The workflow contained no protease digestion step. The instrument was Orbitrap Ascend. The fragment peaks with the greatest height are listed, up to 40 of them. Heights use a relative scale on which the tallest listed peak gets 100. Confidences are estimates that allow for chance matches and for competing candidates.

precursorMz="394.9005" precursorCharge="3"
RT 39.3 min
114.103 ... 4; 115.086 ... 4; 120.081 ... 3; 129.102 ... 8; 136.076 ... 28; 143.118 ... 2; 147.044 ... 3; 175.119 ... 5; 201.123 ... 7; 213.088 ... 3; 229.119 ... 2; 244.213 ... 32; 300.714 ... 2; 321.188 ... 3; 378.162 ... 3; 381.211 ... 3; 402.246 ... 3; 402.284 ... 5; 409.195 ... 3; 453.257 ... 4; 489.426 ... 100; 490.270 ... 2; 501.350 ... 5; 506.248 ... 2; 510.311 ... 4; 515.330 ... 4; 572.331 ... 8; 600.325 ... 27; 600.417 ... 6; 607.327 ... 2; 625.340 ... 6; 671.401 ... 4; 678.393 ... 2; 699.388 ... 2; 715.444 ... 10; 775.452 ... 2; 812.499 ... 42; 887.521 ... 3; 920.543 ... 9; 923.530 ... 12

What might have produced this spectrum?
AAVEPDVVVKR
ID confidence: secure
Other candidates: none in contention

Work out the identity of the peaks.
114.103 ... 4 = n/a; 115.086 ... 4 = a2; 120.081 ... 3 = n/a; 129.102 ... 8 = n/a; 136.076 ... 28 = n/a; 143.118 ... 2 = n/a; 147.044 ... 3 = n/a; 175.119 ... 5 = y1; 201.123 ... 7 = n/a; 213.088 ... 3 = n/a; 229.119 ... 2 = n/a; 244.213 ... 32 = n/a; 300.714 ... 2 = y5^2; 321.188 ... 3 = n/a; 378.162 ... 3 = n/a; 381.211 ... 3 = n/a; 402.246 ... 3 = n/a; 402.284 ... 5 = y3; 409.195 ... 3 = n/a; 453.257 ... 4 = n/a; 489.426 ... 100 = n/a; 490.270 ... 2 = n/a; 501.350 ... 5 = y4; 506.248 ... 2 = n/a; 510.311 ... 4 = n/a; 515.330 ... 4 = n/a; 572.331 ... 8 = n/a; 600.325 ... 27 = n/a; 600.417 ... 6 = y5; 607.327 ... 2 = n/a; 625.340 ... 6 = n/a; 671.401 ... 4 = n/a; 678.393 ... 2 = n/a; 699.388 ... 2 = n/a; 715.444 ... 10 = y6; 775.452 ... 2 = n/a; 812.499 ... 42 = y7; 887.521 ... 3 = n/a; 920.543 ... 9 = n/a; 923.530 ... 12 = y8-H2O
Further peaks fit a co-eluting peptide: RHDPYINRI, 3+, precursor 395.22. Ions: y3 402.246, b3 409.195, b4 506.248, y4 515.330, y5 678.393